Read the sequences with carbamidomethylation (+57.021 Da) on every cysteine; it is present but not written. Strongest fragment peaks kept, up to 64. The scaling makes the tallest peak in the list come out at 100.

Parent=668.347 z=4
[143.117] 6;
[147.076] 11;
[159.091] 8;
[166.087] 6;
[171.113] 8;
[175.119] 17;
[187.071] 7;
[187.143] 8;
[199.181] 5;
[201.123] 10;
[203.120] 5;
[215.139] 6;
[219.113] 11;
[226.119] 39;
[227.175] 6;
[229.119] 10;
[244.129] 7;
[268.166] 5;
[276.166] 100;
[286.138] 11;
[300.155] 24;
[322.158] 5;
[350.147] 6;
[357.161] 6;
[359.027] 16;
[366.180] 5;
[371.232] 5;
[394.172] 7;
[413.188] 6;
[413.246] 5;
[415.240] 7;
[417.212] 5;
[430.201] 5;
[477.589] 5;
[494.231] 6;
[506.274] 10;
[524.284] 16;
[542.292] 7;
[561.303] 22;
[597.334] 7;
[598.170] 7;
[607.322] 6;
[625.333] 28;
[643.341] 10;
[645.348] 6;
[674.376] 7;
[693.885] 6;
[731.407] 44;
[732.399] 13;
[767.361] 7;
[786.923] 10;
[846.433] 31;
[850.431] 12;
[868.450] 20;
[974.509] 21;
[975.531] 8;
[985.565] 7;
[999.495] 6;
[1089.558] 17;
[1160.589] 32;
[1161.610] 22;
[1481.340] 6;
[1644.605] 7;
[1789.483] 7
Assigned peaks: y1 +R 175.119; y2 +T 276.166; y5 +GLD 561.303; y6 +L 674.376; y7 +G 731.407; y8 +D 846.433; y10 +DK 1089.558; y11 +A 1160.589; y13(2+) +LL 693.885; y15(2+) +AD 786.923; b2 +EG 187.071; b5 +NKI 542.292; b6 +T 643.341; b8 +PQ 868.450; b9 +M 999.495; y4-17(2+) 244.129; b5-18 524.284; b6-18 625.333; b8-18 850.431; int(VA-28) 143.117; int(VA) 171.113; int(IT-28) 187.143; int(LL-28) 199.181; int(DL-28) 201.123; int(IT) 215.139; int(PQ) 226.119; int(LL) 227.175; int(DL) 229.119; int(VAD) 286.138; int(ADL) 300.155; int(PQM) 357.161
Hits:
  EGNKITPQMVADLLADKDGLGLDTR [0.99]
Mods: none
Chemical formula: C113H192N32O40S
Intensity explained: 67%
Protein match: ATP-dependent 6-phosphofructokinase (MMYC01_206526, A0A175VSN8)

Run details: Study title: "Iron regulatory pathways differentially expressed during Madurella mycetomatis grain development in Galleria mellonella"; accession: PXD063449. Species: Madurella mycetomatis. Mycelia grown 7 days in iron-deplete medium, ground in liquid nitrogen, SDS lysis, FASP tryptic digest; 250 ng peptides on Dionex RSLCnano with Q Exactive, 2 h 13 min gradient, Top15 DDA; Proteome Discoverer search. Sample details: strain: MM55; material: mycelia; treatment: iron limitation; time: 7 days; medium: iron-deplete yeast nitrogen base with glucose and glutamine, pH 6.5; extract: SDS lysate, FASP tryptic digest. The proteins had been digested by trypsin. The mass spectrometer used was Q Exactive, with HCD as the fragmentation method.